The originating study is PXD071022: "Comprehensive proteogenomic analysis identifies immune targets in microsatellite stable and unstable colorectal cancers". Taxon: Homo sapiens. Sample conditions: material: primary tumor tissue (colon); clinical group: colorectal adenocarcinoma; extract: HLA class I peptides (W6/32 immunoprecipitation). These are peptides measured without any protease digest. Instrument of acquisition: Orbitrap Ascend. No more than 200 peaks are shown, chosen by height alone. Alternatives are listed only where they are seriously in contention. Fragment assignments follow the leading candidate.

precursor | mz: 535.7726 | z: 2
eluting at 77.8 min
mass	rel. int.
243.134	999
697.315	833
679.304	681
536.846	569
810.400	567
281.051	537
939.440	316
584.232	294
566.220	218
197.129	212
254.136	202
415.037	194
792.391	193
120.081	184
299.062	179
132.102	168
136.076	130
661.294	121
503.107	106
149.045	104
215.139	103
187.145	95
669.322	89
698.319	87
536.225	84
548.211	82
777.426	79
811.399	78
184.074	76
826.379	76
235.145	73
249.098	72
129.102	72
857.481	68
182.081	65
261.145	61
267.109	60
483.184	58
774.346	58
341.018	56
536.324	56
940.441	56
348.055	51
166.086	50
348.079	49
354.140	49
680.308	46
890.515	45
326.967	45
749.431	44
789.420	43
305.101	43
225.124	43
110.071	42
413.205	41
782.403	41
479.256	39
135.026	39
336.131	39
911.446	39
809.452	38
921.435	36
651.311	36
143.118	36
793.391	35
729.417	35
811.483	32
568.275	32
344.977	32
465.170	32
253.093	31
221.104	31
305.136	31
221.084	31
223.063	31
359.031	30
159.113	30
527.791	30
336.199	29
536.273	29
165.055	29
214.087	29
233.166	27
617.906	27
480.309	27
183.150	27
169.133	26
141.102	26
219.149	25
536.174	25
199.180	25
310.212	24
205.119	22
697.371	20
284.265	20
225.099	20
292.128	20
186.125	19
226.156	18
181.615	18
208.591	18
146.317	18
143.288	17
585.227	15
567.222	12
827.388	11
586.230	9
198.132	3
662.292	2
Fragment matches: 132.10 is y1 | 261.15 is y2 | 267.11 is b2 | 354.14 is b3 | 483.18 is b4 | 584.23 is b5 | 697.32 is b6 | 810.40 is b7 | 939.44 is b8 | 243.13 is y2-H2O | 249.10 is b2-H2O | 336.13 is b3-H2O | 465.17 is b4-H2O | 566.22 is b5-H2O | 679.30 is b6-H2O | 792.39 is b7-H2O | 921.44 is b8-H2O | 669.32 is a6 | 782.40 is a7 | 911.45 is a8 | 187.15 is int. TI-CO | 197.13 is int. TI-H2O | 215.14 is int. TI | 225.10 is int. HS | 110.07 is immonium H | 198.13 is int. TI-H2O 13C | 567.22 is b5-H2O 13C | 680.31 is b6-H2O 13C | 698.32 is b6 13C | 793.39 is b7-H2O 13C | 811.40 is b7 13C | 940.44 is b8 13C
Putative IDs:
- EHSETIIEL: 99%
Mods: none | Calculated monoisotopic mass: 1069.5292 Da | Precursor error: +1.4 ppm | Matched intensity: 54% | Bonds covered: 7 of 8 | Protein match: Girdin (CCDC88A, Q3V6T2) | Species: Homo sapiens | Measured neutral mass: 1069.531 Da | Stretches of unproven order: E1-H2